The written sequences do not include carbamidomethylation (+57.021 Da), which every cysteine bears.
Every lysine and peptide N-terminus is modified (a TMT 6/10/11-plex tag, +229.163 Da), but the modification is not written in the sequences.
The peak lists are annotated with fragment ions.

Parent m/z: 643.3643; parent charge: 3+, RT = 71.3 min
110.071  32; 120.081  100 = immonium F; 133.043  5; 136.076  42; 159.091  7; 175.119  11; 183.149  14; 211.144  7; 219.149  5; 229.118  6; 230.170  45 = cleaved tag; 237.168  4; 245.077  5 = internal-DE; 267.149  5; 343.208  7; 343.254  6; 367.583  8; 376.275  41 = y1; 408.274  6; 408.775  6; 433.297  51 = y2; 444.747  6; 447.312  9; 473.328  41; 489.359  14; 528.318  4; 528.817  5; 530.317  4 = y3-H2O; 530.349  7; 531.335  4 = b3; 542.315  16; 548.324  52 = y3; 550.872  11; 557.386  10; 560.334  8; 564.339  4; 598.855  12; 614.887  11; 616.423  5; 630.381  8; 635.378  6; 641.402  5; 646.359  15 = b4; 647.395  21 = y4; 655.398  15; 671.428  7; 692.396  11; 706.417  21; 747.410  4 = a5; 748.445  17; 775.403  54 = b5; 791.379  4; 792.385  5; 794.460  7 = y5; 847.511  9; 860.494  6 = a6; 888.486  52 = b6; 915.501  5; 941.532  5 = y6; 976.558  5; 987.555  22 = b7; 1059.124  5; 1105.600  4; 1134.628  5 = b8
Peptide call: TTVDELVFFVN(deam)GK
Chance of being right: 99%
Monoisotopic mass: 1927.0708 Da; Precursor error: +0.1 ppm; Share of listed intensity explained: 52%; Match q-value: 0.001; Protein's organism: Mus musculus; Neutral mass: 1927.071 Da

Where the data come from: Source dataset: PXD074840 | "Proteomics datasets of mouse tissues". Derived from Mus musculus. Sample conditions: strain: C57BL/6N; sex: male and female mixed in TMT set. Enzyme used for proteolysis: trypsin. The peptide ions were fragmented by HCD; the mass spectrometer was Orbitrap Exploris 240.